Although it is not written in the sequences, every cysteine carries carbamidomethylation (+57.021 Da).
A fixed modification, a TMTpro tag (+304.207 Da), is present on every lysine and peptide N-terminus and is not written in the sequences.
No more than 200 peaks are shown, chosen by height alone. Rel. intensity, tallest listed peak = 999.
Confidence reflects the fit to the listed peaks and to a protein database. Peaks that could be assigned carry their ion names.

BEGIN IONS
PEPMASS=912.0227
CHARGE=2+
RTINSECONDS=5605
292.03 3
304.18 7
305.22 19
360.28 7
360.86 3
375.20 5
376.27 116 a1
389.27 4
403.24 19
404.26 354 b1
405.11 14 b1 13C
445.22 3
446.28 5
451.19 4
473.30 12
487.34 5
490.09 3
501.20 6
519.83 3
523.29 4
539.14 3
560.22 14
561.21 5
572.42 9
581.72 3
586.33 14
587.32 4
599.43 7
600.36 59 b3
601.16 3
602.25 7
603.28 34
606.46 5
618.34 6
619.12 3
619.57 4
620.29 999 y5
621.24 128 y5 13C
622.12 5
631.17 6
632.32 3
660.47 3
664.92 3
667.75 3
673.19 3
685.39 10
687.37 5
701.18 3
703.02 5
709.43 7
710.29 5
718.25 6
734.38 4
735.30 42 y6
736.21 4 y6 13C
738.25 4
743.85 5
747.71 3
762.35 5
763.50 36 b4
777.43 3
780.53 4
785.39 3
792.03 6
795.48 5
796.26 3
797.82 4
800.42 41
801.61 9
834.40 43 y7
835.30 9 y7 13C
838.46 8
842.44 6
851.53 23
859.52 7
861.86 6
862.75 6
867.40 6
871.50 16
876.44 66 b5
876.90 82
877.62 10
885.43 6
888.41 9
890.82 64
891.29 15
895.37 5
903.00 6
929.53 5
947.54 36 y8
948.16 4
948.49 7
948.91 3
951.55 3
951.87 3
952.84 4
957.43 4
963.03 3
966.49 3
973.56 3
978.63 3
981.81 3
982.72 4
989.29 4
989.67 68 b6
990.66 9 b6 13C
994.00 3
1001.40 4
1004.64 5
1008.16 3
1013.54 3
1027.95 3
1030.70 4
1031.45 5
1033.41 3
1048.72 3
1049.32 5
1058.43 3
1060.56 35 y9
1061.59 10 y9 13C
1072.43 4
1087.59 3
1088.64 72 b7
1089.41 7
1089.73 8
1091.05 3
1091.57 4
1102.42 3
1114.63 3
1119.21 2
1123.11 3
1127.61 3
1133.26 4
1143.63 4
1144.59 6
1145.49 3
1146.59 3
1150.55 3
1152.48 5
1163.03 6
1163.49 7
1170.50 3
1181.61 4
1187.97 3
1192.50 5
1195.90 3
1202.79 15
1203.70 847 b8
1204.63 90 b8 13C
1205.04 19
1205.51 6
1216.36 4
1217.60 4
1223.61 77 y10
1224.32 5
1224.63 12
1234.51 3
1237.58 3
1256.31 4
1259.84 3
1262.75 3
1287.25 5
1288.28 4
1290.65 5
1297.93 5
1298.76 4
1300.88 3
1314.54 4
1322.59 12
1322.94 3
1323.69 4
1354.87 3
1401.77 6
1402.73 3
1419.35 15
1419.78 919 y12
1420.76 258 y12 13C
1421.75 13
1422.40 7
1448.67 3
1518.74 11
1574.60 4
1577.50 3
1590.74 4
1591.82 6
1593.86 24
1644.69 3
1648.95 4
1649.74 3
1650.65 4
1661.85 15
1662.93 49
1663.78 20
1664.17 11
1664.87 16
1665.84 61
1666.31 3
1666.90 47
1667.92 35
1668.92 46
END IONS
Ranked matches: {"VPVYLIVDPYQGR": "confident"}
PTMs: only the fixed ones
Formula: C80[13C]7H136N18[15N]2O22
Calculated monoisotopic mass: 1822.0314 Da
Intensity explained: 75%
Bond coverage: 7 of 12
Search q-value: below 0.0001
Protein's organism: Streptomyces formicae
Measured neutral mass: 1822.031 Da

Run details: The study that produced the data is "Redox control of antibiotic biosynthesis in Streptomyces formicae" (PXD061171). The sample was prepared from Streptomyces formicae. Experimental condition: material: whole-cell biomass; medium: SFM agar; time: 5 days growth. The protease here was trypsin. Fragmentation: CID; instrument: Orbitrap Eclipse. The fragment scans are low resolution (about ±0.5 m/z).